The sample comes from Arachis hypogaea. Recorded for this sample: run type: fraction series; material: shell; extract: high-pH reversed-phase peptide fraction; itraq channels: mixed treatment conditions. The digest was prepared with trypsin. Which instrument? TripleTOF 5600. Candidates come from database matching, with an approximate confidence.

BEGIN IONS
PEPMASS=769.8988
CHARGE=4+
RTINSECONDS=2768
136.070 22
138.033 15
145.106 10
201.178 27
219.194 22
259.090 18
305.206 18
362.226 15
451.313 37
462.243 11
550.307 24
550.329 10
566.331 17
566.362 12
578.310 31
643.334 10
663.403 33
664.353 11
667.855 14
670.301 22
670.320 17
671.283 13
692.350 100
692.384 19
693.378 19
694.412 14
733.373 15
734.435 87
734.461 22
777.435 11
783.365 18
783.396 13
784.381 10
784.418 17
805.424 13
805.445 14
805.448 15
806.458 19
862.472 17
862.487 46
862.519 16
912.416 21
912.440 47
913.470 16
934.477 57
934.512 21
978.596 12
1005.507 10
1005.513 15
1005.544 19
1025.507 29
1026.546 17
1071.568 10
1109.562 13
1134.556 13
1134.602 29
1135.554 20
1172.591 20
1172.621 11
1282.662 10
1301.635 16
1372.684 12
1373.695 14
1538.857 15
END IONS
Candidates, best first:
- [+304.2054]-GSTLAPFAGNNMLILYSC[+57.0215]PAQDK[+304.2054] (90%)
Mods: an iTRAQ 8-plex tag on the N-terminus, carbamidomethylation on C18 and an iTRAQ 8-plex tag on K23
Formula: C122[13C]14H218N34[15N]2O40S2
Monoisotopic mass: 3075.5983 Da
Mass error: -10.5 ppm
Intensity explained: 20%
Bonds covered: 7 of 22
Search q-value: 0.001
Measured neutral mass: 3075.566 Da
Peaks accounted for: 451.313 is y1 | 550.307 is b3 | 663.403 is b4 | 694.412 is y3 | 734.435 is b5 | 862.487 is y5 | 1005.507 is y6-NH3 | 1109.562 is y7